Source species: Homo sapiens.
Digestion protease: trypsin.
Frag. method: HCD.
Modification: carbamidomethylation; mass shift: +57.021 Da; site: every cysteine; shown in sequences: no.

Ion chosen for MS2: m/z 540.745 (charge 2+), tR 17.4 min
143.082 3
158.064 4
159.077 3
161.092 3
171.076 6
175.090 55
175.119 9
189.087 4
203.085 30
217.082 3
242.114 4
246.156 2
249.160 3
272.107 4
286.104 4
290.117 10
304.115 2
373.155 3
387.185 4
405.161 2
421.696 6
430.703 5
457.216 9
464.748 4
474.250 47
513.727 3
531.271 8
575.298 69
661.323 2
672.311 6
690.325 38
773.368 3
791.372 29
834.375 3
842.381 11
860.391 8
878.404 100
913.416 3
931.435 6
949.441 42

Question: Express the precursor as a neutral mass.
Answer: Neutral mass: 1079.475 Da; formula: (m/z − 1.00728) × 2.

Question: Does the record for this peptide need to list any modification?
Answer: No.

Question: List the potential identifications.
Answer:
* MASTDTPMAR [confident]

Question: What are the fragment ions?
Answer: 175.119 y1, 246.156 y2, 474.250 y4, 575.298 y5, 690.325 y6, 791.372 y7, 878.404 y8, 949.441 y9, 203.085 b2, 290.117 b3, 672.311 y6-H2O, 773.368 y7-H2O, 387.185 y7-H2O 2+, 860.391 y8-H2O, 430.703 y8-H2O 2+, 931.435 y9-H2O, 272.107 b3-H2O, 373.155 b4-H2O, 175.090 a2, 159.077 internal AS, 161.092 internal ST-CO, 171.076 internal ST-H2O, 189.087 internal ST, 217.082 internal TD, 286.104 internal STD-H2O, 304.115 internal STD, 405.161 internal STDT